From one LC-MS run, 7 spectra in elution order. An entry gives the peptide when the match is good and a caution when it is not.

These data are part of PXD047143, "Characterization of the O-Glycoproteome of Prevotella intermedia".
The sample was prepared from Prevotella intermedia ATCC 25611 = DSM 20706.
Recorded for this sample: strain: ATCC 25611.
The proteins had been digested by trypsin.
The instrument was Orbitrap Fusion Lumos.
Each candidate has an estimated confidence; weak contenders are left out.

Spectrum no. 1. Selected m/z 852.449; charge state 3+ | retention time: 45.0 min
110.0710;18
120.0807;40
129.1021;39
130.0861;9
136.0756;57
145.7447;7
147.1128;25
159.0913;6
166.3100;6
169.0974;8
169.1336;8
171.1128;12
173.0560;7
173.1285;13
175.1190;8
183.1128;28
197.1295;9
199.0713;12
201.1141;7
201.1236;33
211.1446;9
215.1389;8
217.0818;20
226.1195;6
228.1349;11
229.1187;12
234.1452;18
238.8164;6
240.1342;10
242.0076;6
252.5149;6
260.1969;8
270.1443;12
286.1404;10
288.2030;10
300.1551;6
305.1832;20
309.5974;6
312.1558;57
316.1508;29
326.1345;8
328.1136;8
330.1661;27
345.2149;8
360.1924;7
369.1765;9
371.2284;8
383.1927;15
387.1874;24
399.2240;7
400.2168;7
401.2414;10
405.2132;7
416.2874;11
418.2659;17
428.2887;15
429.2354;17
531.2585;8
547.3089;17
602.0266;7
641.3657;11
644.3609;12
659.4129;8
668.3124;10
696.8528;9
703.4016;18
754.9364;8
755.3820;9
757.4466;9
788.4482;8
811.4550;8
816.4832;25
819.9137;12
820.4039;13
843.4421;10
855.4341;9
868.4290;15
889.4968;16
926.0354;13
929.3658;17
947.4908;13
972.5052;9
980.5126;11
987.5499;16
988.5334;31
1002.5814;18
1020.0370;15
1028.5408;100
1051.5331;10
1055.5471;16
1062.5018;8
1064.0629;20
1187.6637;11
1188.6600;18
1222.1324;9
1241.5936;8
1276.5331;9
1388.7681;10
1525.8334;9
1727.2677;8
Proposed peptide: LSEVAPGTFQHSITVGN[Deamidated]LGVEIASK
Chance of being right: 0.90
Matched peaks: y_20 2+ (1028.5408), b_3-H2O (312.1558), immonium F (120.0807), y_1-H2O (129.1021), b_2 (201.1236), y_10 (988.5334), int SEV (316.1508), b_2-H2O (183.1128), b_3 (330.1661), y_8 (816.4832), y_1 (147.1128), int SEVA (387.1874), y_3 (305.1832), y_21 2+ (1064.0629), int SE (217.0818), y_12 (1188.6600), immonium H (110.0710), y_2 (234.1452), y_7 (703.4016), y_5 (547.3089), b_4 (429.2354), y_4 (418.2659), y_21-NH3 2+ (1055.5471), y_20-NH3 2+ (1020.0370), a_2 (173.1285), int EV (229.1187), int SE-H2O (199.0713), int VA (171.1128), y_4-NH3 (401.2414), y_14 (1388.7681), int PGTFQH (668.3124), int GN[Deamidated]L (286.1404), int IT-H2O (197.1295), y_1-NH3 (130.0861), y_15 (1525.8334), int ITVG (371.2284), int PGTFQ (531.2585), int AP (169.0974), int IT (215.1389), int LGVE (399.2240), int GN[Deamidated] (173.0560), int APG (226.1195), int EVA (300.1551)

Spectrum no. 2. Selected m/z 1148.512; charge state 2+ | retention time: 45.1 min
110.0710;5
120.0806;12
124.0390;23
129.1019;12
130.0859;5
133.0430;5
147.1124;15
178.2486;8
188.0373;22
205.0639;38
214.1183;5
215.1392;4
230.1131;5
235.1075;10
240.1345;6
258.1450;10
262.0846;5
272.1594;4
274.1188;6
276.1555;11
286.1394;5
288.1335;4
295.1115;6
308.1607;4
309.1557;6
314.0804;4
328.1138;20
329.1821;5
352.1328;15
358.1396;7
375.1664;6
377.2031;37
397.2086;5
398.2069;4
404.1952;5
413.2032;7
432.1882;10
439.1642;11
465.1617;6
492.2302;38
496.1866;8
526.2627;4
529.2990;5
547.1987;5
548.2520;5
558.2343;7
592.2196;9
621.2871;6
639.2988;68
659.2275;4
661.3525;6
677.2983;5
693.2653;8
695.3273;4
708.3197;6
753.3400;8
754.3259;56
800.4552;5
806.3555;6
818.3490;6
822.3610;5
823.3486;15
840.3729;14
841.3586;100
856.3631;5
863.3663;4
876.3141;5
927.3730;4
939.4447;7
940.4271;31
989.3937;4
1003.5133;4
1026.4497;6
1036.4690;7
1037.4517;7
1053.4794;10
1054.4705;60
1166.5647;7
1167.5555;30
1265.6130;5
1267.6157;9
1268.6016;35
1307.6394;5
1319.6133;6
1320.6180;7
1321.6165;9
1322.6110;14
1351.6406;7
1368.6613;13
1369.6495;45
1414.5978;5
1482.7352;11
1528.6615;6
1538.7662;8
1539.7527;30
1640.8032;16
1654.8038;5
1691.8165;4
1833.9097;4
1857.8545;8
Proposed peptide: GM[Oxidation]FSGC[Carbamidomethyl]TGLTTLNVSN[Deamidated]FDTEK
Chance of being right: 0.85
Could also be: GM[Oxidation]FSGC[Carbamidomethyl]TGLTTLN[Deamidated]VSNFDTEK, 0.10
Same sequence; the site is what is uncertain.
Matched peaks under the best match: y_7 (841.3586), y_5 (639.2988), y_9 (1054.4705), y_6 (754.3259), y_12 (1369.6495), b_2 (205.0639), y_4 (492.2302), y_3 (377.2031), y_11 (1268.6016), y_8 (940.4271), y_10 (1167.5555), y_14 (1539.7527), y_15 (1640.8032), y_7-H2O (823.3486), y_1 (147.1124), b_3 (352.1328), immonium F (120.0806), y_1-H2O (129.1019), b_4 (439.1642), y_13 (1482.7352), y_2 (276.1555), y_2-H2O (258.1450), int FS (235.1075), b_5-CH4SO (432.1882), b_6-CH4SO (592.2196), b_7-CH4SO (693.2653), y_17 (1857.8545), b_5 (496.1866), y_9-NH3 (1037.4517), y_12-H2O (1351.6406), b_4-CH4SO (375.1664), int SN[Deamidated]FD (465.1617), int M[Oxidation]F (295.1115), y_5-H2O (621.2871), int TLN (329.1821), y_1-NH3 (130.0859), int C[Carbamidomethyl]T (262.0846), immonium C(cam) (133.0430), int NV (214.1183), b_3-CH4SO (288.1335), b_9-CH4SO (863.3663), int TGL (272.1594), b_9 (927.3730), int LT (215.1392)

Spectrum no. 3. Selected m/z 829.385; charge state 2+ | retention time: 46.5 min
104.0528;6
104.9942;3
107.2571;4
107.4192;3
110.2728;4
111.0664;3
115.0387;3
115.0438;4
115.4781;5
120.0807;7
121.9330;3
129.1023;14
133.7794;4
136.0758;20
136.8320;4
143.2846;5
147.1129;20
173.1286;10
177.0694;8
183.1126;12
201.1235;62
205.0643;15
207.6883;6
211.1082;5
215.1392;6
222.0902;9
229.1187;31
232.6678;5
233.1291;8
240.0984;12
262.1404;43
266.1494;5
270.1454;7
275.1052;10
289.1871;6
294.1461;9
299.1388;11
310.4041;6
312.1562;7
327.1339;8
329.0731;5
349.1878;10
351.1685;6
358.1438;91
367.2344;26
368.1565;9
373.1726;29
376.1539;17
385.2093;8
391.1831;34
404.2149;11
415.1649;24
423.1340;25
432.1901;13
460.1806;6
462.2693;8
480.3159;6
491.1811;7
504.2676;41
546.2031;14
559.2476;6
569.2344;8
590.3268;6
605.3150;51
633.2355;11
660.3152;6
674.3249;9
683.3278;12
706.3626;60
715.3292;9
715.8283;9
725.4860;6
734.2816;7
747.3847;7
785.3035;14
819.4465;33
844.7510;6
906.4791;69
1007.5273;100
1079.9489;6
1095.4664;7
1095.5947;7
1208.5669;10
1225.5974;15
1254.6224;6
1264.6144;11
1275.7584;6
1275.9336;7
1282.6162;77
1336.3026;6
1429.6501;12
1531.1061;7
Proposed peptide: EVM[Oxidation]GW[Dioxidation]TSLTTLEDK
Chance of being right: 0.45
Could also be: EVM[Oxidation]GW[Dioxidation]TSLTTIEDK, 0.45
The I/L forms fit the peaks equally well.
Matched peaks under the best match: y_9 (1007.5273), b_3-H2O (358.1438), y_11 (1282.6162), y_8 (906.4791), a_2 (201.1235), y_6 (706.3626), y_5 (605.3150), y_2 (262.1404), y_4 (504.2676), y_3 (391.1831), y_7 (819.4465), b_2 (229.1187), y_3-H2O (373.1726), int M[Oxidation]GW[Dioxidation] (423.1340), b_4-H2O (415.1649), y_1 (147.1129), b_3 (376.1539), y_10 (1225.5974), int M[Oxidation]G (205.0643), y_1-H2O (129.1023), y_12 (1429.6501), y_12-CH4SO 2+ (683.3278), y_11-H2O (1264.6144), b_5-H2O (633.2355), y_10-NH3 (1208.5669), y_12 2+ isotope (715.8283), y_12 2+ (715.3292), int M[Oxidation]G-CO (177.0694), b_6-H2O (734.2816), b_3-CH4SO (312.1562), immonium M (104.0528), int LT (215.1392), b_2-H2O (211.1082)

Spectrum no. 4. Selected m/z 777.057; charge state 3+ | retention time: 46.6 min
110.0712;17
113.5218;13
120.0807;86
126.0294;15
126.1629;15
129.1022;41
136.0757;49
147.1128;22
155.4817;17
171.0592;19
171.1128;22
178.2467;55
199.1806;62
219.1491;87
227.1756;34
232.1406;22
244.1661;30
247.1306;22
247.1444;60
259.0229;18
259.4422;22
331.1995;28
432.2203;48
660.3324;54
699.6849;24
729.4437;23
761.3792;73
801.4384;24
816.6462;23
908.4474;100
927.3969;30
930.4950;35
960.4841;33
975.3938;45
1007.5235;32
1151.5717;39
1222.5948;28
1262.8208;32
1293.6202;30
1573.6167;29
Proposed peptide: VFVN[Deamidated]GM[Oxidation]LKEAAGSVFTLDAEGR selected as M+1
Chance of being right: 0.90
Matched peaks: y_8 (908.4474), a_2 (219.1491), immonium F (120.0807), y_7 (761.3792), b_2 (247.1444), y_6 (660.3324), y_4 (432.2203), y_11 (1151.5717), y_9 (1007.5235), y_2 (232.1406)

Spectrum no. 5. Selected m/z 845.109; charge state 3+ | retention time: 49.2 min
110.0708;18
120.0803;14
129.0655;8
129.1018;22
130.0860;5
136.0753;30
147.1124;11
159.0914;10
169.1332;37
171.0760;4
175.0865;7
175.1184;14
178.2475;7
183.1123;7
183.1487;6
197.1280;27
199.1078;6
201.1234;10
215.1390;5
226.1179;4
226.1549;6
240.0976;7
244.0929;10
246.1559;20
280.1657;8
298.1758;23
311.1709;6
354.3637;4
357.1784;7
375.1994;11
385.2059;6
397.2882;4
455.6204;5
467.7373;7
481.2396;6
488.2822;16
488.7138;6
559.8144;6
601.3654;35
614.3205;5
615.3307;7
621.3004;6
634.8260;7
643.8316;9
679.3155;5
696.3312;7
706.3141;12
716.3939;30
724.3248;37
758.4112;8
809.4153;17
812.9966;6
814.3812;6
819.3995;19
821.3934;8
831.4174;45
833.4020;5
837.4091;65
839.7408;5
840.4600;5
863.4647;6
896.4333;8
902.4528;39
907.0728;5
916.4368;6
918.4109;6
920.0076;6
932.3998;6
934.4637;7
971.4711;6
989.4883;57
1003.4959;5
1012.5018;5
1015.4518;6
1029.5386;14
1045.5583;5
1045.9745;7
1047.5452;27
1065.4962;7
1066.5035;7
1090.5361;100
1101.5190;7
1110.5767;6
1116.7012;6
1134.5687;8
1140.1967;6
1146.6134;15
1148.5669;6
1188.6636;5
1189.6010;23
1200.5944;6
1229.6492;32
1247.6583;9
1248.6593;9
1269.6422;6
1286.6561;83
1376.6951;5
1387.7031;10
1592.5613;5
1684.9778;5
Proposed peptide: ENLSE[Methyl]HLPIVTPVTSADDILEAR
Chance of being right: 0.85
Could also be: other, 0.15
Matched peaks: y_10 (1090.5361), y_12 (1286.6561), b_7 (837.4091), y_9 (989.4883), y_7 (831.4174), y_8 (902.4528), b_6 (724.3248), int PV-CO (169.1332), y_5 (601.3654), b_11-H2O (1229.6492), y_6 (716.3939), b_9 (1047.5452), int PV (197.1280), y_11 (1189.6010), int VTP (298.1758), y_2 (246.1559), b_7-H2O (819.3995), immonium H (110.0708), a_7 (809.4153), y_4 (488.2822), b_10 (1146.6134), b_9-H2O (1029.5386), y_1 (175.1184), b_6-H2O (706.3141), y_3 (375.1994), y_13 (1387.7031), int LS (201.1234), b_2 (244.0929), y_12 2+ (643.8316), b_11 isotope (1248.6593), b_11 (1247.6583), int VTP-H2O (280.1657), y_12-H2O 2+ (634.8260), b_8 2+ (467.7373), b_11-H2O 2+ (615.3307), int LS-H2O (183.1123), b_3 (357.1784), a_6 (696.3312), b_8 (934.4637), int PVTS (385.2059), int TP (199.1078), y_9-H2O (971.4711), int LSE[Methyl]H (481.2396), y_19 2+ (1045.5583)

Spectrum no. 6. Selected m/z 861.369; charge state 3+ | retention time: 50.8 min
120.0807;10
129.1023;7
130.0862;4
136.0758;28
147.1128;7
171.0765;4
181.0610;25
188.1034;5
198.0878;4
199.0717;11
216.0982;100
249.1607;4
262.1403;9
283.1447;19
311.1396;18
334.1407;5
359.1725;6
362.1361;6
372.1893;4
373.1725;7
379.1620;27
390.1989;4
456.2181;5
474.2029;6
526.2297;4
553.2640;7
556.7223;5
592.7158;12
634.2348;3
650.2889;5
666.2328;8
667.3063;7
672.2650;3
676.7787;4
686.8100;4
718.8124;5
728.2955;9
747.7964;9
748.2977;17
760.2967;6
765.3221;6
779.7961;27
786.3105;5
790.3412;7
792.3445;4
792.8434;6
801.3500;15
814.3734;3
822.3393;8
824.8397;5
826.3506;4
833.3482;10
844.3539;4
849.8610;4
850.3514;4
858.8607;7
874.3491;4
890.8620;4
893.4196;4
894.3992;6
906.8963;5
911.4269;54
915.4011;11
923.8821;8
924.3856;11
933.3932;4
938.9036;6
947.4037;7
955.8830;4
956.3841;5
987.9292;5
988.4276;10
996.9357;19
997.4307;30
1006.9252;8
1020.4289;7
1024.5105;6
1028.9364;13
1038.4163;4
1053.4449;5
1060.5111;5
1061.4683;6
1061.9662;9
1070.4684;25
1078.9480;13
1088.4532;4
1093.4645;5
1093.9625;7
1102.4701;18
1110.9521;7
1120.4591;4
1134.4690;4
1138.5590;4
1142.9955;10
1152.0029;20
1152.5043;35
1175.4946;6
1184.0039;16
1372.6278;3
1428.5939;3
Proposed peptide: SQYFYIDNDM[Oxidation]INIPFNYQDK + a potassium ion in place of a proton (+37.956 Da) (site open)
Chance of being right: 0.90
Matched peaks: b_2 (216.0982), y_7 (911.4269), y_18-CH4SO 2+ isotope (1152.5043), y_16-CH4SO 2+ isotope (997.4307), immonium Y (136.0758), b_3 (379.1620), y_17-CH4SO 2+ (1070.4684), y_18-CH4SO 2+ (1152.0029), y_16-CH4SO 2+ (996.9357), int YF-CO (283.1447), int YF (311.1396), y_17 2+ (1102.4701), y_18 2+ (1184.0039), y_13-CH4SO 2+ (801.3500), y_16 2+ (1028.9364), b_2-NH3 (199.0717), immonium F (120.0807), y_13 2+ (833.3482), y_2 (262.1403), y_1-H2O (129.1023), y_5 (667.3063), y_15 2+ (947.4037), y_16-NH3 2+ (1020.4289), y_3-NH3 (373.1725), y_4 (553.2640), y_17-NH3 2+ (1093.9625), y_1 (147.1128), y_7-NH3 (894.3992), y_8 (1024.5105), int PFN (359.1725), int PFNYQD (765.3221), y_18-NH3 2+ (1175.4946), int YFY (474.2029), b_3-NH3 (362.1361), y_15-NH3 2+ (938.9036), y_7 2+ (456.2181), int PFNYQ (650.2889), y_13-NH3 2+ (824.8397), y_17-H2O 2+ (1093.4645), a_2 (188.1034), y_3 (390.1989), b_2-H2O (198.0878), b_4 (526.2297), y_14 2+ (890.8620), y_9 (1138.5590), y_3-H2O (372.1893), y_1-NH3 (130.0862), y_7-H2O (893.4196), b_5-NH3 (672.2650), y_6 (814.3734)

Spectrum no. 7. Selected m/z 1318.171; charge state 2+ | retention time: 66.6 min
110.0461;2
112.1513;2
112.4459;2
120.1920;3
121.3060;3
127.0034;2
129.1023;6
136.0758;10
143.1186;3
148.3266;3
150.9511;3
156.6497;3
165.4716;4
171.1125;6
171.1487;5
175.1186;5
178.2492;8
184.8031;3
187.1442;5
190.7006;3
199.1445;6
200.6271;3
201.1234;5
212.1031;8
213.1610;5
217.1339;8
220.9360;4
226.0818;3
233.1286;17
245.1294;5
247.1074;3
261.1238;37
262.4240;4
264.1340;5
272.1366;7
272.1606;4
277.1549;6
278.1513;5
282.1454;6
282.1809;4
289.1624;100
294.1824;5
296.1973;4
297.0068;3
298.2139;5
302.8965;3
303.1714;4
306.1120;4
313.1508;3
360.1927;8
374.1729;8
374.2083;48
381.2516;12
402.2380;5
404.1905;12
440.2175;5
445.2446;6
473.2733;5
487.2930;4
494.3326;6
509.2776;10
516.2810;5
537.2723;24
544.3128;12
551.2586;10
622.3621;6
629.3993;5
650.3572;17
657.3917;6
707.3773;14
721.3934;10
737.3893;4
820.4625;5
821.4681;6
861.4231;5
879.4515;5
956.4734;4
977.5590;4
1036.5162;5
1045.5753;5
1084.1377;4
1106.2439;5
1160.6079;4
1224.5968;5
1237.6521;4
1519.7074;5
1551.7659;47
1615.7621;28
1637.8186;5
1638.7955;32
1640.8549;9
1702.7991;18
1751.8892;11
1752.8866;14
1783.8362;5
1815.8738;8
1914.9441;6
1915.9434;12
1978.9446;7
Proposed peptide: VALPYLYLSPMYSLVNLM[Oxidation]FN[Deamidated]NR
Chance of being right: 0.95
Matched peaks: y_2 (289.1624), int LPY (374.2083), y_13-CH4SO (1551.7659), y_14-CH4SO (1638.7955), y_13 (1615.7621), int PYLY (537.2723), y_14 (1702.7991), int PYLYL (650.3572), y_15-CH4SO isotope (1752.8866), b_4 (381.2516), b_5 (544.3128), y_3 (404.1905), y_16-CH4SO isotope (1915.9434), y_15-CH4SO (1751.8892), immonium Y (136.0758), y_4 (551.2586), y_15 (1815.8738), y_16 (1978.9446), y_2-NH3 (272.1366), y_16-CH4SO (1914.9441), int ALPY (445.2446), b_2 (171.1125), b_6 (657.3917), b_7 (820.4625), a_6 (629.3993), y_7-CH4SO (861.4231), int YLY (440.2175), y_1 (175.1186), y_10 (1224.5968), int LPYL (487.2930), y_10-CH4SO (1160.6079), int PYLYLS (737.3893), int ALP (282.1809), a_2 (143.1186)